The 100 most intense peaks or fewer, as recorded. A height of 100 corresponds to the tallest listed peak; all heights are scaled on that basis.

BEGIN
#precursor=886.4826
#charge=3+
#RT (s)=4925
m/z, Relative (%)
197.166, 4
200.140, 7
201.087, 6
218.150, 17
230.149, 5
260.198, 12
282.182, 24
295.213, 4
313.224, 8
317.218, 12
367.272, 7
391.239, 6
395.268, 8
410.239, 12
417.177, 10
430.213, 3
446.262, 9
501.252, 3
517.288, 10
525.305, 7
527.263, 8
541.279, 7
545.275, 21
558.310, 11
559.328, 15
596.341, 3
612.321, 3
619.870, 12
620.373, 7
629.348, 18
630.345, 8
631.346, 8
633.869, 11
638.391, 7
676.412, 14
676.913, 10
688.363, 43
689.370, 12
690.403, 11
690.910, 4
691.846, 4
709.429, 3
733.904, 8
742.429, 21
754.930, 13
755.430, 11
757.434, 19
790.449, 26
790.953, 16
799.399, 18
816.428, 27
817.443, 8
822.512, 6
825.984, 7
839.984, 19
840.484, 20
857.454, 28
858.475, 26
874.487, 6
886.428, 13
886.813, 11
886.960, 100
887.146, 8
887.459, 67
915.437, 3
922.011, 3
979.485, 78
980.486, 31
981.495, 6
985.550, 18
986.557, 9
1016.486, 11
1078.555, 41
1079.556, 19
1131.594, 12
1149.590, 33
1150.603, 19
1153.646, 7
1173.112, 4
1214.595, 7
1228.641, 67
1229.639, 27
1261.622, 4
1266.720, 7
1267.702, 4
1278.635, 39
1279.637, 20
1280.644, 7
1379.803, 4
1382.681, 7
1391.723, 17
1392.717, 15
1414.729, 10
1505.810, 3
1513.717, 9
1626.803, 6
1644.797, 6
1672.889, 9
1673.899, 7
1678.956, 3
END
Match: KALNMALDKPALIEAVYQGNAEVAK, 99%
PTMs: none
Formula: C118H197N31O36S
Explained intensity: 57%
Bond coverage: 18 of 24
Protein: Extracellular solute-binding protein, family 5 (Pden_1671, A1B2M4)
Protein positions: 312-336
Observed mass: 2656.426 Da
Marked peaks: 979.485 y9, 688.363 y7, 1078.555 y10, 1278.635 y12, 1149.590 y11, 980.486 y9+i, 857.454 b8, 816.428 y8, 790.449 b15^2, 282.182 internal PAL, 742.429 b7, 1279.637 y12+i, 840.484 b16^2+i, 1150.603 y11+i, 1079.556 y10+i, 839.984 b16^2, 985.550 b9, 799.399 y8-NH3, 629.348 b6, 218.150 y2, 1391.723 y13, 790.953 b15^2+i, 1392.717 y13+i, 754.930 b14^2, 410.239 b4-NH3, 689.370 y7+i, 1131.594 y11-H2O, 317.218 y3, 690.403 b13^2, 558.310 b5, 755.430 b14^2+i, 633.869 b12^2, 986.557 b9+i, 1672.889 y16, 446.262 y4, 313.224 b3, 395.268 internal PALI, 541.279 b5-NH3, 200.140 b2, 1673.899 y16+i, 1153.646 b11, 1280.644 y12+2i, 1266.720 b12, 981.495 y9+2i, 201.087 internal EA, 1379.803 b13, 295.213 b3-H2O, 1173.112 y22^2, 690.910 b13^2+i, 612.321 b6-NH3, 1678.956 b16, 430.213 internal ALNM
Another precursor seems to contribute: KTEWPSWTPTPAMIK (2+), giving 230.149 b2, 260.198 y2, 391.239 y3, 545.275 b4, 559.328 y5, 757.434 y7, 858.475 y8, 915.437 b7, 1016.486 b8, 1228.641 y11, 1382.681 b12, 1414.729 y12, 1513.717 b13, 1626.803 b14

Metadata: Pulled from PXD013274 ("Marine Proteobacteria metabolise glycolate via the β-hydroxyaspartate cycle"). The sample comes from Paracoccus denitrificans PD1222. Experimental condition: strain: PD1222; material: cells; time: mid-exponential phase; extract: SDS lysate, tryptic peptides (SP3). Enzyme used for proteolysis: trypsin. The measurements were made on Q Exactive.